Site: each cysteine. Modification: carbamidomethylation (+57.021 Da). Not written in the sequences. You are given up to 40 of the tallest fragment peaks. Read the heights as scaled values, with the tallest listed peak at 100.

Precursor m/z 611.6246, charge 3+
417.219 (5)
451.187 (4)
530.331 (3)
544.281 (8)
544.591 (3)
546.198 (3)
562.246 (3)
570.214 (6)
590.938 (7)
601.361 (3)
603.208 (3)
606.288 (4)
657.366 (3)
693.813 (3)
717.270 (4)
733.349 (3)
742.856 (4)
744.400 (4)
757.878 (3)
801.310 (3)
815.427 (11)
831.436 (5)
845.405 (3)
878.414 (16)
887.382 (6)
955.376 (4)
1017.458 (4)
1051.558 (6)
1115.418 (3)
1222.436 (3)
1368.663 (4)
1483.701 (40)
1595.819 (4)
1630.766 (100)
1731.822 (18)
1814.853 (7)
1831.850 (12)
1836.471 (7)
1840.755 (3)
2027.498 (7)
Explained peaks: b8-H2O++ at 451.187, y5 at 544.281, y6 at 657.366, y14-H2O++ at 733.349, y7 at 744.400, y8 at 815.427, y10 at 1051.558, y13 at 1368.663, y14 at 1483.701, y15 at 1630.766, y16 at 1731.822
Likeliest peptide: TTFDETSHVASIQPGSR (prob. 0.99)
Calculated monoisotopic mass: 1831.8701 Da
Precursor error: -9.9 ppm
Cleavages seen: 9 of 16
Measured neutral mass: 1831.852 Da

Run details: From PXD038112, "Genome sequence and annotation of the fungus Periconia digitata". The sample comes from Periconia digitata. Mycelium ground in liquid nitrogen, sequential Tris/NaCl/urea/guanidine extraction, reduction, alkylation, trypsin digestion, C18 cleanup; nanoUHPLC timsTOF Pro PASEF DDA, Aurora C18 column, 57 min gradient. Peptides were generated by digestion with trypsin. Instrument | timsTOF Pro.